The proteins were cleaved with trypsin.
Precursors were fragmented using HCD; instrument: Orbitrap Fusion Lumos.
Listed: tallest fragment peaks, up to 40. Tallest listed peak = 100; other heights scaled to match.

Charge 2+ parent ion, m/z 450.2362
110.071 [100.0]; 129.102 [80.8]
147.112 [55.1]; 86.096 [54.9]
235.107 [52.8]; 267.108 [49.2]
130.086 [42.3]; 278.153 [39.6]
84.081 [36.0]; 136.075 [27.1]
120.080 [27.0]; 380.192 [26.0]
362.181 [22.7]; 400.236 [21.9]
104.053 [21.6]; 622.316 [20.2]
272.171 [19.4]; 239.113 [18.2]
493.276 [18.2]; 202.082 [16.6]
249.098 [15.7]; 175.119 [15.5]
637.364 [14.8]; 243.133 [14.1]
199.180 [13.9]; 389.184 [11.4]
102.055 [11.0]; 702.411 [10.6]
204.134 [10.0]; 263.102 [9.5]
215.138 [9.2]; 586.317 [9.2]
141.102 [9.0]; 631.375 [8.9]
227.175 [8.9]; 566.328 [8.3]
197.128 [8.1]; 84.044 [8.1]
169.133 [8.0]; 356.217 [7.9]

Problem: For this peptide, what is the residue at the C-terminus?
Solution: K = lysine.

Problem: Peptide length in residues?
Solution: Number of residues: 7.

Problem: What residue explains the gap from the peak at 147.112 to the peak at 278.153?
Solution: The observed gap, 131.041, agrees with the residue mass of methionine (M), 131.040.

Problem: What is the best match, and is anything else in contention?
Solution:
1. HELIEMK	high

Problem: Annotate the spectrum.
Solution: 147.112 (y1); 278.153 (y2); 267.108 (b2); 380.192 (b3); 493.276 (b4); 622.316 (b5); 129.102 (y1-H2O); 130.086 (y1-NH3); 389.184 (y3-H2O); 249.098 (b2-H2O); 362.181 (b3-H2O); 239.113 (a2); 199.180 (internal LI-CO); 215.138 (internal EL-CO); 227.175 (internal LI); 243.133 (internal EL); 356.217 (internal ELI); 84.044 (imm(E-H2O)); 84.081 (imm(K-NH3)); 86.096 (imm(L/I)); 102.055 (imm(E)); 104.053 (imm(M)); 110.071 (imm(H))

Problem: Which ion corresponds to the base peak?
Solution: At m/z 110.071: imm(H), corresponding to the immonium ion of histidine.

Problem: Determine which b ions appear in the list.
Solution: b2, b3, b4 and b5.

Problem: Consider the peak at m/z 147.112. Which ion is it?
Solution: m/z 147.112 is labelled y1, which refers to the last residue (K), charge 1+.

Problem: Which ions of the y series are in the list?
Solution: y1 and y2.